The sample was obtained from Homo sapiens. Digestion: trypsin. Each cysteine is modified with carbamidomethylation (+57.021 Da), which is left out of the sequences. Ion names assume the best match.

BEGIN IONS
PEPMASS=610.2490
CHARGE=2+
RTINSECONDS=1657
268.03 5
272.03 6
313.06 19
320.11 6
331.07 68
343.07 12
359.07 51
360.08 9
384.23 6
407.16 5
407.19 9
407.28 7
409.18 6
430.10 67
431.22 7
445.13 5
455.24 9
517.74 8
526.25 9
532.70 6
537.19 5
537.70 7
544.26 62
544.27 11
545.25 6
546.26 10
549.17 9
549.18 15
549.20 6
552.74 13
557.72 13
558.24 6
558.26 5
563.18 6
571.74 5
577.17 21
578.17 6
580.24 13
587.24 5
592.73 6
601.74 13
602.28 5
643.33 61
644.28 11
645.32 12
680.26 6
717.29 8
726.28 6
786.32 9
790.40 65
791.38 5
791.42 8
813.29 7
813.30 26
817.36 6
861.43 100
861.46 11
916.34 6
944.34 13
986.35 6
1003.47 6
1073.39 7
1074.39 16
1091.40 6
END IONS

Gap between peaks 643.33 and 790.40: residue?
The distance between the peaks is 147.07, which fits the residue mass of phenylalanine (F), 147.07.

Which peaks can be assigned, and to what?
407.19: y3; 544.26: y4; 643.33: y5; 790.40: y6; 861.43: y7; 431.22: y7²⁺; 552.74: y8²⁺; 359.07: b2; 430.10: b3; 577.17: b4; 813.30: b6; 407.16: b6²⁺; 944.34: b7; 1073.39: b8; 537.19: b8²⁺; 526.25: y4-H2O; 331.07: a2; 549.18: a4; 601.74: p-NH3²⁺; 455.24: int. AFVH

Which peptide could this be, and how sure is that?
1) DY(ph)AFVHMEK (confident, 99%)

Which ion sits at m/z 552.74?
The peak at m/z 552.74 is the ion y8²⁺, which here means the last 8 residues (YAFVHMEK), charge 2+.